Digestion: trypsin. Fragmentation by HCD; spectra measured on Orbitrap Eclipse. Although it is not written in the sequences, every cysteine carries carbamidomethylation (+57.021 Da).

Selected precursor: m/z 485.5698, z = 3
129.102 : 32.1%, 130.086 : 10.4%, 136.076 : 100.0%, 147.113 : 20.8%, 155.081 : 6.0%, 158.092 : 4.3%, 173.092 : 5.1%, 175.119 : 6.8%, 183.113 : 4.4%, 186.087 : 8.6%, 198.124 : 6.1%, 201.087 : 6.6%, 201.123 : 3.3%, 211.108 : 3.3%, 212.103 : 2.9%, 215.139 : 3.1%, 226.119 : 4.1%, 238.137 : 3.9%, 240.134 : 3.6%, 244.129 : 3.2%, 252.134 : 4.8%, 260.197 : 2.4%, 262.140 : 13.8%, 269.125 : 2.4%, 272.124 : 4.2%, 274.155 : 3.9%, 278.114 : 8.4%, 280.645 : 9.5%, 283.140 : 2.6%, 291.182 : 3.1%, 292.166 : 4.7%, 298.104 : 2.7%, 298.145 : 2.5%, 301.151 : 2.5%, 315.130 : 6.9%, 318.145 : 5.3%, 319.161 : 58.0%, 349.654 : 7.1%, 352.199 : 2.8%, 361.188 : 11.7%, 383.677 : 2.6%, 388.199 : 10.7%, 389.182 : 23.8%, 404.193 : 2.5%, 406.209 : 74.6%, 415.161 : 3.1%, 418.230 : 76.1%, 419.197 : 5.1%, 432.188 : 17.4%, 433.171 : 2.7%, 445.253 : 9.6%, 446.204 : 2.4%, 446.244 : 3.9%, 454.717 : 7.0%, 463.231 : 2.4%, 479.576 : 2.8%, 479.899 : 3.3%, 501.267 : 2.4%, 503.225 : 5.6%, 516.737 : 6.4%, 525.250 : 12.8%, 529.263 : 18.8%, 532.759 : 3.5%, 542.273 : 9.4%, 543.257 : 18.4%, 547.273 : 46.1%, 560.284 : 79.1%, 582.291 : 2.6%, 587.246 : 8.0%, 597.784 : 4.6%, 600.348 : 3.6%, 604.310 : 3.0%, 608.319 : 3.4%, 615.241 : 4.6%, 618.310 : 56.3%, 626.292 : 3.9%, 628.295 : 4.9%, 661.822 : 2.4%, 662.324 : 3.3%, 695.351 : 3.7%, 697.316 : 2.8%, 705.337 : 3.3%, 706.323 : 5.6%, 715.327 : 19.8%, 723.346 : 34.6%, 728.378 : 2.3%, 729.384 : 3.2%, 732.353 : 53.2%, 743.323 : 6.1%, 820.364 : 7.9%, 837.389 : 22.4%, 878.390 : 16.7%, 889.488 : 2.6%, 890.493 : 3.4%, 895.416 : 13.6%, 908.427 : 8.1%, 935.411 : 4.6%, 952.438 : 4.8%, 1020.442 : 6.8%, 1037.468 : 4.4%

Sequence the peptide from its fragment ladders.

Precursor m/z 485.5698 at 3+ works out to 1453.688 Da neutral mass.

With water plus a proton (19.018) as the starting point, the y ladder from the C-terminus reads:
y1 147.113: +128.095 = K
y2 262.140: +115.027 = D
y3 319.161: +57.021 = G
y4 418.230: +99.069 = V
y5 547.273: +129.043 = E
y6 618.310: +71.037 = A
y7 732.353: +114.043 = N
y8 895.416: +163.063 = Y
y9 952.438: +57.022 = G
From the last y ion to the intact peptide (MH+): 502.26 = a gap, left open

The b series is read from the N-terminus and starts from a proton (1.007):
b2 292.166: +291.159 = a gap that could be K + Y
b3 406.209: +114.043 = N
b5 560.284: +154.075 = a gap that could be G + P
b6 723.346: +163.062 = Y
b7 837.389: +114.043 = N
b8 908.427: +71.038 = A
b9 1037.468: +129.041 = E

Given the precursor mass, the b ion at 406.209 and the y ion at 952.438 break bonds that are 97.06 apart: P

So far the sequence reads <gap 291.159>NPGYNAEVGDK, with masses in place of the unread parts.

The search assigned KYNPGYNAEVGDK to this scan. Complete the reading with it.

291.159 = KY (calculated 291.158)
Whole peptide: calculated 1453.684 Da, measured 1453.688.

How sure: 99%
Annotated peaks: 129.102 [y1-18]; 130.086 [y1-17]; 136.076 [imm(Y)]; 147.113 [y1]; 155.081 [int PG]; 158.092 [int NA-28]; 173.092 [int AE-28]; 186.087 [int NA]; 201.087 [int AE]; 212.103 [int NP]; 244.129 [y2-18]; 252.134 [b4^2]; 262.140 [y2]; 269.125 [int NPG]; 272.124 [int VGD]; 274.155 [b2-18]; 278.114 [int YN]; 280.645 [b5^2]; 292.166 [b2]; 301.151 [y3-18]; 315.130 [int NAE]; 318.145 [int PGY]; 319.161 [y3]; 388.199 [b3-18]; 389.182 [b3-17]; 406.209 [b3]; 418.230 [y4]; 419.197 [b7^2]; 432.188 [int YNPG]; 446.204 [b8-17^2]; 454.717 [b8^2]; 503.225 [int PGYNA]; 516.737 [y10-17^2]; 525.250 [y10^2]; 529.263 [y5-18]; 542.273 [b5-18]; 543.257 [b5-17]; 547.273 [y5]; 560.284 [b5]; 618.310 [y6]; 695.351 [a6]; 705.337 [b6-18]; 706.323 [b6-17]; 715.327 [y7-17]; 723.346 [b6]; 732.353 [y7]; 820.364 [b7-17]; 837.389 [b7]; 878.390 [y8-17]; 895.416 [y8]; 908.427 [b8]; 935.411 [y9-17]; 952.438 [y9]; 1020.442 [b9-17]; 1037.468 [b9]